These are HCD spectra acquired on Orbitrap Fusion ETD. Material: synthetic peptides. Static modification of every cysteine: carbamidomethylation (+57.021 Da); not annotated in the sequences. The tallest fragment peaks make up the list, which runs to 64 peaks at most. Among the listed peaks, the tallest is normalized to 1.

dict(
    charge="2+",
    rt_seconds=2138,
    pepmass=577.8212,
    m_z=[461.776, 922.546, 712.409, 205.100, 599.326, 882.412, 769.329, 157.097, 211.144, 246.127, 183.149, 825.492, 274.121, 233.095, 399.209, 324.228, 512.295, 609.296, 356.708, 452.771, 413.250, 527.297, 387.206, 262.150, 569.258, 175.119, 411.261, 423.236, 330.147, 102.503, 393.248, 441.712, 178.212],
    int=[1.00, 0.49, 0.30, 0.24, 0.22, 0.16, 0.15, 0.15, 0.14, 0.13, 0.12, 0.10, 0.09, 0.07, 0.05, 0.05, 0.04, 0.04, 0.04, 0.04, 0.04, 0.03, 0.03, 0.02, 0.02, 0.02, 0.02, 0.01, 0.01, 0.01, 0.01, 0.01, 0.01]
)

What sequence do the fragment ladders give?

Neutral mass 1153.628 Da (precursor m/z 577.8212, 2+).

y ladder as read from the C-terminus, with water plus a proton (19.018) as the base:
y1 175.119: +156.101 = R
y2 262.150: +87.031 = S
y3 399.209: +137.059 = H
y4 512.295: +113.086 = L/I
y5 599.326: +87.031 = S
y6 712.409: +113.083 = L/I
y7 825.492: +113.083 = L/I
y8 922.546: +97.054 = P
From the last y ion up to MH+: 232.09 = a gap that fits M + T (order open)

Series: b; read from: N-terminus; start: a proton (1.007):
b2 233.095: +232.088 = a gap that fits M + T (order open)
b3 330.147: +97.052 = P

Together the steps give {232.088}PLLSLHSR, with each open stretch written as its mass. Each L may be isoleucine.

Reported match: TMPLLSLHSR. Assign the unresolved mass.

232.088 = TM (calculated 232.088)
Total: 1153.628 Da calculated, 1153.628 Da from the precursor.

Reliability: 99%
Ions assigned: 175.119 (y1), 183.149 (PL-CO internal), 205.100 (a2), 211.144 (PL internal), 233.095 (b2), 262.150 (y2), 324.228 (PLL internal), 330.147 (b3), 356.708 (y6 2+), 399.209 (y3), 411.261 (PLLS internal), 413.250 (y7 2+), 452.771 (y8-H2O 2+), 461.776 (y8 2+), 512.295 (y4), 527.297 (y9 2+), 599.326 (y5), 712.409 (y6), 825.492 (y7), 922.546 (y8)